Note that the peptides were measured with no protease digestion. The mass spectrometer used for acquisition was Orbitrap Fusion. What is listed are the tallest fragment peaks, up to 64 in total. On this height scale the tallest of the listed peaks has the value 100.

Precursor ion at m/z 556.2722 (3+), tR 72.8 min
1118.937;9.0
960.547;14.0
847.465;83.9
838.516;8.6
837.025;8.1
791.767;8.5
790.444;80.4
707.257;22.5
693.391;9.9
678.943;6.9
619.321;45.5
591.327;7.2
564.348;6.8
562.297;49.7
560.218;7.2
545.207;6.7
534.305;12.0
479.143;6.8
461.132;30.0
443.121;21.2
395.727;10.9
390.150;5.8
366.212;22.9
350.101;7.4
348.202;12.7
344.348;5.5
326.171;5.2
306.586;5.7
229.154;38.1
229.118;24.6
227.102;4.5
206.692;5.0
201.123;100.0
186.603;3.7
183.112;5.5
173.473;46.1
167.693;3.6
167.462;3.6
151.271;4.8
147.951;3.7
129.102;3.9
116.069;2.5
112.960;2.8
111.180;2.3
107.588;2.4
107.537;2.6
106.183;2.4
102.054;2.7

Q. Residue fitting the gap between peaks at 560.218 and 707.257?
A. Spacing 147.039 -> methionine (M) with oxidation, residue mass 147.035.

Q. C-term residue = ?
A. The residue is leucine or isoleucine (L/I).

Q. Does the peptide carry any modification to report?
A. Modified: yes (oxidation on M6).

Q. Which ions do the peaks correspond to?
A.
  229.154 y2
  366.212 y3
  564.348 y5
  693.391 y6
  790.444 y7
  395.727 y7++
  847.465 y8
  960.547 y9
  229.118 b2
  560.218 b5
  707.257 b6
  348.202 y3-H2O
  201.123 a2
  227.102 int(PE)
  326.171 int(PEV)
  350.101 int(DSM[+15.9949])
  479.143 int(EDSM[+15.9949])
  562.297 int(PEVVH)
  102.054 imm(E)

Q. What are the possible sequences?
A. DLEDSM[+15.9949]IGPEVVHPL
Certainty: 99%
Alternatives: none in contention

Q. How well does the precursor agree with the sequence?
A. The error is +1.7 ppm, given a calculated m/z of 556.2713.

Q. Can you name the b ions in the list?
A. b2, b5 and b6.

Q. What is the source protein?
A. Syndecan-4 (SDC4, P31431), residues 68 to 82.

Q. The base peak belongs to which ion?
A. What appears at m/z 201.123 is a2, namely the first 2 residues (DL), charge 1+, minus CO.